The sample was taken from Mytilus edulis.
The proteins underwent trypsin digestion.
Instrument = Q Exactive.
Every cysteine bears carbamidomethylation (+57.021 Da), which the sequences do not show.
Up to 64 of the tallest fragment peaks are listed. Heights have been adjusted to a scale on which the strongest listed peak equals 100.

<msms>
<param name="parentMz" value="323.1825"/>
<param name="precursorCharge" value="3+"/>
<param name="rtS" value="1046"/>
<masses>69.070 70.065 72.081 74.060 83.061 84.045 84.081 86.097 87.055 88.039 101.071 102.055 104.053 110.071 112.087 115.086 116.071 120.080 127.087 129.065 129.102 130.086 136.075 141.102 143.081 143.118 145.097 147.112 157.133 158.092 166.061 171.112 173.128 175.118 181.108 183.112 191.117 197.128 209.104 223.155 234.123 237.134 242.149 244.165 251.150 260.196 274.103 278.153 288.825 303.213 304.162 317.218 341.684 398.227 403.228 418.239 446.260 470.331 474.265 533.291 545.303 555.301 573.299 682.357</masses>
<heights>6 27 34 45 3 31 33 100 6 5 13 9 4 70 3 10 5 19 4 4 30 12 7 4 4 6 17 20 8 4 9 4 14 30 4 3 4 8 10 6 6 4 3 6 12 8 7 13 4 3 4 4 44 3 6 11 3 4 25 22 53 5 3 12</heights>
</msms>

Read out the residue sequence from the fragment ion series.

Precursor record: m/z 323.1825 | charge 3+ | neutral mass 966.526 Da.

For the y series, read from the C-terminus and start from water plus a proton (19.018):
y1 175.118: +156.100 = R
y2 304.162: +129.044 = E
y3 403.228: +99.066 = V
y4 474.265: +71.037 = A
y5 545.303: +71.038 = A
y6 682.357: +137.054 = H
Remainder from the last y ion to MH+: 285.18 = an unassigned stretch

That gives {285.18}HAAVER; these steps do not settle the rest.

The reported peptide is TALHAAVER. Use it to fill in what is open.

285.18 Da is TAL, whose residues add up to 285.169.
Total: 966.525 Da calculated, 966.526 Da from the precursor.

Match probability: 0.99
Labelled peaks:
72.081,imm(V)
74.060,a1
84.045,imm(E-18)
86.097,imm(L/I)
102.055,imm(E)
110.071,imm(H)
112.087,imm(R-17)
115.086,int. AA-28
143.081,int. AA
143.118,int. AV-28
145.097,a2
158.092,y1-17
171.112,int. AV
175.118,y1
181.108,int. HA-28
209.104,int. HA
223.155,int. LH-28
242.149,int. AAV
251.150,int. LH
304.162,y2
341.684,y6^2+
398.227,y7^2+
403.228,y3
474.265,y4
545.303,y5
682.357,y6